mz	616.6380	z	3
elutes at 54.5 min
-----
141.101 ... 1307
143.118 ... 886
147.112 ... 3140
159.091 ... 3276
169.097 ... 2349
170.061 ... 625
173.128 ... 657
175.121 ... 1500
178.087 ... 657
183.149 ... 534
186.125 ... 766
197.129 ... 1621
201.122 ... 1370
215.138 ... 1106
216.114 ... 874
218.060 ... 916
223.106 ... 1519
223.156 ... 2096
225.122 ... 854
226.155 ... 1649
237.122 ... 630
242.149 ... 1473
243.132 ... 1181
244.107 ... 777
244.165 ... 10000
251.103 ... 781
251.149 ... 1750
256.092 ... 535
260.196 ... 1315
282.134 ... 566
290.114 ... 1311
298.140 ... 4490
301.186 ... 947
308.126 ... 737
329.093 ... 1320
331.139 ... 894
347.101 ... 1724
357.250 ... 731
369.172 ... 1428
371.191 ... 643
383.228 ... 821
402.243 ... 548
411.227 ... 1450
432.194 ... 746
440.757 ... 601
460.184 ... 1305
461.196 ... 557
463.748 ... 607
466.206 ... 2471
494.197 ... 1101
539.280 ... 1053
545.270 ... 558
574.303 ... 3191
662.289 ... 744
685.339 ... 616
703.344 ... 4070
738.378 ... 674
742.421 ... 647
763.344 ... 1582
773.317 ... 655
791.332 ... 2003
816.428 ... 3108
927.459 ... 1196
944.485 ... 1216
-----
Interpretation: YSGWPAEIQIEGC[Carbamidomethyl]IPK
ID confidence: very strong, 99%
Close rivals: none
PTMs: carbamidomethylation on C13; Protein: Protein FAM3B (FAM3B, P58499); Residues: 217-232; Observed mass: 1846.892 Da; Order taken from the database: Y1-S2, P5-A6, G12-C13
Matched peaks: internal PA-CO at 141.101 | y1 at 147.112 | imm. W at 159.091 | internal PA at 169.097 | internal EI-CO at 215.138 | internal GW-CO at 216.114 | internal GC[Carbamidomethyl] at 218.060 | a2 at 223.106 | internal EI-H2O at 225.122 | y2-H2O at 226.155 | internal IQ at 242.149 | internal EI at 243.132 | internal GW at 244.107 | y2 at 244.165 | b2 at 251.103 | b3-H2O at 290.114 | internal PAE at 298.140 | b3 at 308.126 | internal EGC[Carbamidomethyl]-H2O at 329.093 | internal SGW at 331.139 | internal EGC[Carbamidomethyl] at 347.101 | y3 at 357.250 | internal EIQ at 371.191 | internal IEGC[Carbamidomethyl] at 460.184 | y8-H2O++ at 463.748 | a4 at 466.206 | b4 at 494.197 | internal PAEIQ at 539.280 | y5 at 574.303 | b6 at 662.289 | y6-H2O at 685.339 | y6 at 703.344 | a7 at 763.344 | b7-H2O at 773.317 | b7 at 791.332 | y7 at 816.428 | y8-NH3 at 927.459 | y8 at 944.485

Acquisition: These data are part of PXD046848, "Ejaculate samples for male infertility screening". Sample species: Homo sapiens. Sample details: material: seminal plasma; clinical group: healthy normozoospermic fertile. The digesting enzyme was trypsin. Data acquired on Q Exactive HF.